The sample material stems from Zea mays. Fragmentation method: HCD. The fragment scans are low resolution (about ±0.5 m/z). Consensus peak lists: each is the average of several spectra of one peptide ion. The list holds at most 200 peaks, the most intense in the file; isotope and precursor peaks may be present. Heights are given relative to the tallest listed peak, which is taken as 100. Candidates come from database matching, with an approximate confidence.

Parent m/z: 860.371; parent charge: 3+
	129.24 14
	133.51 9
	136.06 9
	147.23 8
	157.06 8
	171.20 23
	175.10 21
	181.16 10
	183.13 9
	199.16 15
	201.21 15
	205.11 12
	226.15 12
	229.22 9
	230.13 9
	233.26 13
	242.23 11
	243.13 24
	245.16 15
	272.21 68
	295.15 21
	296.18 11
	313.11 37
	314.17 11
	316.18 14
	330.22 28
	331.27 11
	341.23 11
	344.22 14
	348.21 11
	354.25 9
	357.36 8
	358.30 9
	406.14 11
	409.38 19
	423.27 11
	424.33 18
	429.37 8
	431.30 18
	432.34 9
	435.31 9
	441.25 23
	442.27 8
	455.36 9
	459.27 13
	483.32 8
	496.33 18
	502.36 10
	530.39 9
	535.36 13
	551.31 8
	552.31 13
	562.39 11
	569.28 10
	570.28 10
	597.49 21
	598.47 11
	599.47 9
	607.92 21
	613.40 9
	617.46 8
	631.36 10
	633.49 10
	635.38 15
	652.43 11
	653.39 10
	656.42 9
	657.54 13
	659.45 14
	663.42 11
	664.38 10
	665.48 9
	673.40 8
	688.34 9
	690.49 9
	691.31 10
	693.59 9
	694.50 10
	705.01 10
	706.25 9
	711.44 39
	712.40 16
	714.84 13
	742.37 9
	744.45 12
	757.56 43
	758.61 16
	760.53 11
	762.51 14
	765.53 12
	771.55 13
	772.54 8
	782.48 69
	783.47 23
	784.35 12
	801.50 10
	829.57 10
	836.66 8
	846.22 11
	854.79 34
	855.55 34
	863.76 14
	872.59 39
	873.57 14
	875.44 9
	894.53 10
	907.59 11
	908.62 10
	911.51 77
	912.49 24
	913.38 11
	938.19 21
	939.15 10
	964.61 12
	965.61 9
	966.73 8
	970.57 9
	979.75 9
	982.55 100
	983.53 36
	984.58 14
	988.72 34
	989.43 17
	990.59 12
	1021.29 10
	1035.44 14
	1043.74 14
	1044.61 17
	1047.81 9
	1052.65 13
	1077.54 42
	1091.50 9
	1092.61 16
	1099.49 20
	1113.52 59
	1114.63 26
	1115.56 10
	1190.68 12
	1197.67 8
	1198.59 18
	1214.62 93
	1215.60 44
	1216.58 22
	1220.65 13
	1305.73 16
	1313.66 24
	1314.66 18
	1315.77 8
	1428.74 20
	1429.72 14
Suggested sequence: ESNQQ(deam)TM(ox)SDLDVTMAEANTSHPR (95%)
Order not fixed by the main ion series: E1-Q4, Q5-M7, S8-D9, N18-T19
Fragment matches: 175.10 (y1), 199.16 (b2-H2O), 272.21 (y2), 313.11 (b3-H2O), 409.38 (y3), 441.25 (b4-H2O), 442.27 (b4-H2O isotope), 459.27 (b4), 496.33 (y4), 570.28 (b5-H2O), 607.92 (y11++), 657.54 (y12++), 711.44 (y6), 712.40 (y6 isotope), 771.55 (y14++), 782.48 (y7), 783.47 (y7 isotope), 854.79 (precursor-H2O+++), 872.59 (y16++), 911.51 (y8), 912.49 (y8 isotope), 982.55 (y9), 983.53 (y9 isotope), 1113.52 (y10), 1114.63 (y10 isotope), 1214.62 (y11), 1215.60 (y11 isotope), 1313.66 (y12), 1314.66 (y12 isotope), 1428.74 (y13), 1429.72 (y13 isotope)